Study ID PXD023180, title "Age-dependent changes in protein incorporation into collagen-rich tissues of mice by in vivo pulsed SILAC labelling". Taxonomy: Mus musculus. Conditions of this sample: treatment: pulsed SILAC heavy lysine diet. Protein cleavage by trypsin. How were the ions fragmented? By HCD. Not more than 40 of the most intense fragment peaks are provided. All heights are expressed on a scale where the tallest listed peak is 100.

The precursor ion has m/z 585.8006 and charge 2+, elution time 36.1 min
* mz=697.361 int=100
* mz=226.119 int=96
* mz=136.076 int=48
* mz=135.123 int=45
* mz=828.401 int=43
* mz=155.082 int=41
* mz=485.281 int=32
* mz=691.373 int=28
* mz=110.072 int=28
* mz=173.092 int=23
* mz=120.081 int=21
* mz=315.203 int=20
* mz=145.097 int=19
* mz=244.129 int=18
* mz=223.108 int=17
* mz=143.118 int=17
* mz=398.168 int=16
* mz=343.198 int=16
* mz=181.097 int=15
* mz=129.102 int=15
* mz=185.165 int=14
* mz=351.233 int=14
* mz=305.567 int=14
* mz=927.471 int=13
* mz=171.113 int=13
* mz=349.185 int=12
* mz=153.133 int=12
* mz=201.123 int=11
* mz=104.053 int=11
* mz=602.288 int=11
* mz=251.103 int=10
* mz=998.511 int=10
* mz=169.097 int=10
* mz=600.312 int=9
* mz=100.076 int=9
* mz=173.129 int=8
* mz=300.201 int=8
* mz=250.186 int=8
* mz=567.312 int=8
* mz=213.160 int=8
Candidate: ATAVMPDGQFK(+6.02)
Certainty: 99%
PTMs: a heavy SILAC label on K11
Elemental formula: C45[13C]6H81N13O16S
Precursor mass error: +1.7 ppm
Backbone bonds with an ion: 8 of 10
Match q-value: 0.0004
Protein match: Peroxiredoxin-1 (Prdx1, P35700)
Taxon: Mus musculus
Measured neutral mass: 1169.587 Da
Annotated peaks: 104.053 immonium M | 120.081 immonium F | 135.123 y1-H2O | 143.118 AV-CO internal | 145.097 a2 | 153.133 y1 | 155.082 b2-H2O | 171.113 AV internal | 173.092 b2 | 226.119 b3-H2O | 244.129 b3 | 300.201 y2 | 315.203 a4 | 343.198 b4 | 349.185 y6 2+ | 398.168 PDGQ internal | 485.281 y4 | 600.312 y5 | 697.361 y6 | 828.401 y7 | 927.471 y8 | 998.511 y9